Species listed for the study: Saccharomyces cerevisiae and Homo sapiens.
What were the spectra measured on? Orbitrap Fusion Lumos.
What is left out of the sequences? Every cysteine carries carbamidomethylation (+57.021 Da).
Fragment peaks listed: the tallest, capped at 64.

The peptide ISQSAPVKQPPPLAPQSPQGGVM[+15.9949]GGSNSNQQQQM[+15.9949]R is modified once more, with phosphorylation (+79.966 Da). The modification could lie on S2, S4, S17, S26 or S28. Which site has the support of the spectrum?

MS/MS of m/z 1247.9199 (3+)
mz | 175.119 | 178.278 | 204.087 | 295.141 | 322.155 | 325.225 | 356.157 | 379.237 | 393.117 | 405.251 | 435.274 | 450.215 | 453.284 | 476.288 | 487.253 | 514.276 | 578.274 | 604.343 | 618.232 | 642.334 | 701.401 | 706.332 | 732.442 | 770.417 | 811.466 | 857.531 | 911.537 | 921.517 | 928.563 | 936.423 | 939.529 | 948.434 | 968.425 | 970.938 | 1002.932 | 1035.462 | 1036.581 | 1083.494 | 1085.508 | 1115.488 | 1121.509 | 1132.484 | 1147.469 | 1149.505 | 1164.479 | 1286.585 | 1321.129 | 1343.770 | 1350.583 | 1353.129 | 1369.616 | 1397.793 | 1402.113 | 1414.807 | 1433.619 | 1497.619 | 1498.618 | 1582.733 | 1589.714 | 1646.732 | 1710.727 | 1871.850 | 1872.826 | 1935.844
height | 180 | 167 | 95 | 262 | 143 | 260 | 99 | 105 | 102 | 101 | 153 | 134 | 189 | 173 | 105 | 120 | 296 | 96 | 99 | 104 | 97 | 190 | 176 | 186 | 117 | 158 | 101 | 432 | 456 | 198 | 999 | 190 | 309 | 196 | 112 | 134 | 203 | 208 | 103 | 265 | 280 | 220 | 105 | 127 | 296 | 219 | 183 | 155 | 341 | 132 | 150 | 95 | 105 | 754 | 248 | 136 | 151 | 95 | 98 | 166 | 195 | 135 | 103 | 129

When tested against y18++ at 968.425, y12 at 1350.583 and y16 at 1710.727, the placement at S17 holds and the placement at S26 does not. y18++ at 968.425, y12 at 1350.583 and y16 at 1710.727: consistent with S17, not with S28. It is S17, and not S4, that fits b9 at 939.529, y21++ at 1164.479 and b14 at 1414.807. Answer: S17 (ISQSAPVKQPPPLAPQS[+79.9663]PQGGVM[+15.9949]GGSNSNQQQQM[+15.9949]R).

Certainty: near certain
Explained peaks:
y1	175.119
y2	322.155
int. PVK	325.225
int. PPLA	379.237
int. PQS[+79.9663]	393.117
int. PPPL	405.251
y3	450.215
int. PVKQ	453.284
int. PPPLA	476.288
b5	487.253
y4-CH4SO	514.276
y4	578.274
int. PPLAPQ	604.343
int. PQS[+79.9663]PQ	618.232
y5-CH4SO	642.334
y5	706.332
b8	811.466
a9	911.537
b9-H2O	921.517
y18-CH4SO++	936.423
b9	939.529
y7	948.434
y18++	968.425
y19-H3PO4++	1002.932
y8	1035.462
b10	1036.581
y9-CH4SO	1085.508
y21-H3PO4++	1115.488
y9-NH3	1132.484
y9	1149.505
y21++	1164.479
y12-CH4SO	1286.585
b13	1343.770
y12	1350.583
y26-H3PO4++	1353.129
b14-NH3	1397.793
y26++	1402.113
b14	1414.807
y13-CH4SO	1433.619
y13	1497.619
y13 13C	1498.618
b31++	1582.733
y15-CH4SO	1589.714
y16-CH4SO	1646.732
y16	1710.727
y18-CH4SO	1871.850
y18-CH4SO 13C	1872.826
y18	1935.844